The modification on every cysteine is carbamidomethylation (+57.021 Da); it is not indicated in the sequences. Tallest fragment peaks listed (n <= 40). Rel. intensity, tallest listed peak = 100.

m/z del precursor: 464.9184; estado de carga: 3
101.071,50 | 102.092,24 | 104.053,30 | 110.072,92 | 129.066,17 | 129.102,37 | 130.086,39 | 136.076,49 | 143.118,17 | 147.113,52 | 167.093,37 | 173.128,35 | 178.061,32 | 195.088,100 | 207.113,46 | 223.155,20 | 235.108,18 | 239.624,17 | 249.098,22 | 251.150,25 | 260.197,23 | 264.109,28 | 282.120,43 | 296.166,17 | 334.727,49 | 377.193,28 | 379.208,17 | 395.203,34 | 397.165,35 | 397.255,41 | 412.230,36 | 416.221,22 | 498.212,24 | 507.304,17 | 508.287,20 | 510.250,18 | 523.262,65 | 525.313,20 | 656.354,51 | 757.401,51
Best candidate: GHSLQLTMQHIK (firm)
Theoretical neutral mass: 1391.7344 Da | Precursor mass error: -0.7 ppm | Bonds covered: 10 of 11 | From protein: Arginine biosynthesis bifunctional protein ArgJ (argJ, A3DBJ3) | Taxon: Acetivibrio thermocellus | Neutral mass: 1391.733 Da | Order not fixed by the main ion series: G1-H2
Peak annotations: {"195.088": "b2", "110.072": "imm(H)", "523.262": "b5", "147.113": "y1", "656.354": "y5", "757.401": "y6", "101.071": "imm(Q)", "282.120": "b3", "397.255": "y3", "130.086": "y1-NH3", "129.102": "y1-H2O", "167.093": "a2", "397.165": "internal MQH", "395.203": "b4", "104.053": "imm(M)", "264.109": "b3-H2O", "377.193": "b4-H2O", "251.150": "internal HI", "498.212": "internal TMQH", "260.197": "y2", "508.287": "y4-NH3", "223.155": "internal HI-CO", "525.313": "y4", "510.250": "internal MQHI", "379.208": "y6^2", "507.304": "y4-H2O"}

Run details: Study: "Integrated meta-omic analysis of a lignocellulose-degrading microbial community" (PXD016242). enzyme=trypsin. Instrument used: Q Exactive. Fragmentation used: HCD.